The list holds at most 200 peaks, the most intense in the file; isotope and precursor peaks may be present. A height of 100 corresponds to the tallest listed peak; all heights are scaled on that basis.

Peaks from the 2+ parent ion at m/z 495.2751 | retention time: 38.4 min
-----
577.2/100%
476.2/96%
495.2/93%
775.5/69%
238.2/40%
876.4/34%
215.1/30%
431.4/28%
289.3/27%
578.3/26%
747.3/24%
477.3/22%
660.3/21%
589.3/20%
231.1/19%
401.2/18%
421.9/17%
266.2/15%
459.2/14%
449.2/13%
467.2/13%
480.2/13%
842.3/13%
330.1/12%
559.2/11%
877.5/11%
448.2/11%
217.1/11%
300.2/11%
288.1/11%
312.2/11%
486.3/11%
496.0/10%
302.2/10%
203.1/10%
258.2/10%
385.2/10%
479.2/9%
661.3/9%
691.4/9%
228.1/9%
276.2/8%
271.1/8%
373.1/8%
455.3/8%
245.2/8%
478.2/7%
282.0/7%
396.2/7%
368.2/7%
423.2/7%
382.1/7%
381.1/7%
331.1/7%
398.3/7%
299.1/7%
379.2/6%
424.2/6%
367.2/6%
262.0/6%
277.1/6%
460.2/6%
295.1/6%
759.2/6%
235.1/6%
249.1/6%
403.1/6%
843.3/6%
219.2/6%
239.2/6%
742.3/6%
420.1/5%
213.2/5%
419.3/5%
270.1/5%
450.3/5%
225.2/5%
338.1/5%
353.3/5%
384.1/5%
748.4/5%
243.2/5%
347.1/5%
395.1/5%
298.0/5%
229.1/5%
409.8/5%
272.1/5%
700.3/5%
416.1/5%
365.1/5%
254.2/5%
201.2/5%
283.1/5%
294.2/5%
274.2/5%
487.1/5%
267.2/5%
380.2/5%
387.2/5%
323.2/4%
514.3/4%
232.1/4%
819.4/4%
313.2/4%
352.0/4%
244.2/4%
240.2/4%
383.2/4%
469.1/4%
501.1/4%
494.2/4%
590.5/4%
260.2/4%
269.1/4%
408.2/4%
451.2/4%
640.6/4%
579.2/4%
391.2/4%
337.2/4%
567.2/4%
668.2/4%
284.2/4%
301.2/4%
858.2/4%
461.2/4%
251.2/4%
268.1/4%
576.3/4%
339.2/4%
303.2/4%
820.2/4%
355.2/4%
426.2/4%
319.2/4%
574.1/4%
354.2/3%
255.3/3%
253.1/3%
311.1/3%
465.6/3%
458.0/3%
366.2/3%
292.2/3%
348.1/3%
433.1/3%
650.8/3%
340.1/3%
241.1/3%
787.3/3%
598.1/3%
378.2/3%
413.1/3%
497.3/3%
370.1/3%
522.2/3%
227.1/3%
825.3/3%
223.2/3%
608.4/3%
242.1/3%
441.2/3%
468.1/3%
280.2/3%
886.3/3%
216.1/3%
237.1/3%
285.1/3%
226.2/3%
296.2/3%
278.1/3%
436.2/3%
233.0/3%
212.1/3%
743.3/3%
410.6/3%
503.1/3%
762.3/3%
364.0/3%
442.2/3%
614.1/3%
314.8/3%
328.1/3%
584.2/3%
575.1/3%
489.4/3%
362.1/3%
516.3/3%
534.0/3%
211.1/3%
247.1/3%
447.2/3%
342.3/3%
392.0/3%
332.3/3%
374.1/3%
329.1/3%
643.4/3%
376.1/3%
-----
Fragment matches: 215.1 (b2+); 302.2 (a3+); 312.2 (b3-H2O+); 330.1 (b3+); 401.2 (b4+); 459.2 (y4-NH3+); 476.2 (y4+); 477.3 (y4+ M+1); 589.3 (y5+); 590.5 (y5+ M+1); 660.3 (y6+); 661.3 (y6+ M+1); 775.5 (y7+); 876.4 (y8+); 877.5 (y8+ M+1)
Call: LTDAIPFGR (0.99)
Formula: C45H72N12O13
Calculated monoisotopic mass: 988.5342 Da
Precursor mass error: +1.5 ppm
Intensity explained: 23%
Bond coverage: 5 of 8
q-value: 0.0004
Neutral mass: 988.536 Da
Residues the ladder does not order: P6-R9

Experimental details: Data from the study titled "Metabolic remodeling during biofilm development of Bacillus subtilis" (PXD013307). The sample is from Bacillus subtilis subsp. subtilis NCIB 3610 = ATCC 6051 = DSM 10. Conditions of this sample: strain: NCIB 3610; material: pellicle biofilm cells; time: 32 h. Peptides were generated by digestion with trypsin. Tandem mass spectra were obtained by HCD. The fragment scans are low resolution (about ±0.5 m/z).